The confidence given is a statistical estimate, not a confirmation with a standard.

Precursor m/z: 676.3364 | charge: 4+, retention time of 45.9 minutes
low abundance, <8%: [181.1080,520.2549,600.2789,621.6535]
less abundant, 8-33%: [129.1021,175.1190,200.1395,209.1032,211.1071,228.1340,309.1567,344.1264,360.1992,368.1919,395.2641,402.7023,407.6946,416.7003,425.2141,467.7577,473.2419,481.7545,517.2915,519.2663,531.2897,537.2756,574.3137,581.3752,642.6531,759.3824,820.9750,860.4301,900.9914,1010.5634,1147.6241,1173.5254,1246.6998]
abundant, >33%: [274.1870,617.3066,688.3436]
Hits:
* HAEKAPTNIVYKIDDM(ox)TAAPMDVR, 99%
PTMs: oxidation on M16
Share of listed intensity explained: 70%
Bond coverage: 13 of 23
Protein match: Replication protein A 32 kDa subunit (RPA2, P15927)
Protein's organism: Homo sapiens
Measured neutral mass: 2701.316 Da
Peak assignments:
ion	m/z
y1	175.1190
a2	181.1080
int. KA	200.1395
b2	209.1032
int. NI	228.1340
y2	274.1870
y5^2	309.1567
int. PMD	344.1264
b7^2	368.1919
b8-NH3^2	416.7003
b8^2	425.2141
b9-NH3^2	473.2419
b9^2	481.7545
b5-H2O	519.2663
y4	520.2549
b10^2	531.2897
b5	537.2756
y5-NH3	600.2789
y5	617.3066
y6	688.3436
y7	759.3824
y8	860.4301
y11-CH4SO	1173.5254

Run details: The sample is from Homo sapiens. Sample conditions: clinical group: histologically normal; time: fetal; material: ovary; extract: basic reversed-phase peptide fractionation; method: basic reversed-phase fractionation, LTQ Orbitrap Elite; fraction: 11. The proteins had been digested by trypsin. The spectra were recorded with HCD fragmentation.